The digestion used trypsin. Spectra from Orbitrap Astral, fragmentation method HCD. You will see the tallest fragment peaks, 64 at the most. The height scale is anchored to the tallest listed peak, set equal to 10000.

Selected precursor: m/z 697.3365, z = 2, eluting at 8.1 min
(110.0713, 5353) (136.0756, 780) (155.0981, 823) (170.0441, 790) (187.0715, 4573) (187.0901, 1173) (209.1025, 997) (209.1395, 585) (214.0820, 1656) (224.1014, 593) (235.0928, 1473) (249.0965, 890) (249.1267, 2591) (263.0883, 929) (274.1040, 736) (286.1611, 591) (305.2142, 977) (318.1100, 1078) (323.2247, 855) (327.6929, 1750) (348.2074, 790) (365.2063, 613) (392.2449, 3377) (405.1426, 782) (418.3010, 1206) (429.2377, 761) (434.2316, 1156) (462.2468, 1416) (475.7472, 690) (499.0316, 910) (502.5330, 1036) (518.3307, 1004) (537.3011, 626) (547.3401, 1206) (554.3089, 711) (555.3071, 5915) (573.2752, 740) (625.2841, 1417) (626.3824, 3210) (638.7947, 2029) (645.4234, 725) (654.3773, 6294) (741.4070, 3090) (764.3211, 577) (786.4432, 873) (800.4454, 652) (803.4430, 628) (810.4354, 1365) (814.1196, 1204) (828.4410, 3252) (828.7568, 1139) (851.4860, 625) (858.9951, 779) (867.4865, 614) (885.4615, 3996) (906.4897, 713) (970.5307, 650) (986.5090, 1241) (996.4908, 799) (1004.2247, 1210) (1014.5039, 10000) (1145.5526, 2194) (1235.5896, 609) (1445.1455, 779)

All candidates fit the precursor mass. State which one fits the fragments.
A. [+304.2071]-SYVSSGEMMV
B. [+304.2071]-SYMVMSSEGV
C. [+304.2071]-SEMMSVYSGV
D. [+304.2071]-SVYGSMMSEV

Option A, [+304.2071]-SYVSSGEMMV. Count the b and y ions that match: 9 for A, 2 for B, 1 for C and 2 for D.

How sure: 0.99
What each peak is: 136.0756: Imm-Y, 187.0715: internal GE, 235.0928: internal MM-CO, 249.1267: y2, 263.0883: internal MM, 274.1040: internal SGE, 305.2142: intact tag, 318.1100: internal GEM, 392.2449: b1, 405.1426: internal SGEM, 537.3011: b2-H2O, 555.3071: b2, 626.3824: a3, 654.3773: b3, 741.4070: b4, 800.4454: a5, 810.4354: b5-H2O, 828.4410: b5, 885.4615: b6, 986.5090: a7, 996.4908: b7-H2O, 1014.5039: b7, 1145.5526: b8